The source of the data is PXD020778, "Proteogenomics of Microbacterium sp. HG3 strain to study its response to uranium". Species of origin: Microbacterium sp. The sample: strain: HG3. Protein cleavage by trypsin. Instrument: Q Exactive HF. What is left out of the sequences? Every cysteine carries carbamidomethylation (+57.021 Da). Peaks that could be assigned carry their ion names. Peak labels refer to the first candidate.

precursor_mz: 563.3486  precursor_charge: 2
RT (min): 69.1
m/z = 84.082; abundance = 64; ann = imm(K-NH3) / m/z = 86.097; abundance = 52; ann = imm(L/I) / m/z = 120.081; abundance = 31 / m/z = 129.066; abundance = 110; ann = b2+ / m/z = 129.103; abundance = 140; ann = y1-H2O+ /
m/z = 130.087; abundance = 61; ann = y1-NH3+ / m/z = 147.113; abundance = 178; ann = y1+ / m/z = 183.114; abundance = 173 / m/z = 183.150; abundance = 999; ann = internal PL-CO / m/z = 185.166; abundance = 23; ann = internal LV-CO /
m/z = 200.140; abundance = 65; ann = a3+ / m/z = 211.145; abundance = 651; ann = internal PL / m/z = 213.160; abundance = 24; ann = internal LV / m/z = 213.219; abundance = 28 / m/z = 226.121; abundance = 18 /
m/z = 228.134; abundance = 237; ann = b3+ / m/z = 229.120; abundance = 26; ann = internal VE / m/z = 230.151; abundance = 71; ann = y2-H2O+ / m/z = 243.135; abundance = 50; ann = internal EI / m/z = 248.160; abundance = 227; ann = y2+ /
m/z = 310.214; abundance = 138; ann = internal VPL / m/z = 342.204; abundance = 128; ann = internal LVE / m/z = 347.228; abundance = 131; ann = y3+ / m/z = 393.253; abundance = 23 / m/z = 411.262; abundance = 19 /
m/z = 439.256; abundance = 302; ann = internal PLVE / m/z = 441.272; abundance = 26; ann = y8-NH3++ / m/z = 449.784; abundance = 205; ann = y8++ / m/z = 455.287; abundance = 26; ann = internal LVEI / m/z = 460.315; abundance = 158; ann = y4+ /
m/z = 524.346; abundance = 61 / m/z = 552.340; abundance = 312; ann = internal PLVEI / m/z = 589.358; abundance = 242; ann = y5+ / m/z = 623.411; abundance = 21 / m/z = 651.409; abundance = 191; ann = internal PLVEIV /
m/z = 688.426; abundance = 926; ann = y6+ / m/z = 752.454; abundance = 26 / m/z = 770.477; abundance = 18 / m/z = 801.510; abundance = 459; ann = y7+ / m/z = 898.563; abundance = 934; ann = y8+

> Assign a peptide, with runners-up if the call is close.
AGVPLVEIVTK (99%)

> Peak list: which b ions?
b2 and b3.

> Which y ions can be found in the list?
y1, y2, y3, y4, y5, y6, y7 and y8.

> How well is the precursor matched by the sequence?
Theoretical m/z 563.3475; mass error +1.9 ppm.

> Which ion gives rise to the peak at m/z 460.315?
Peak at m/z 460.315, assigned y4+: the last 4 residues (IVTK), charge 1+.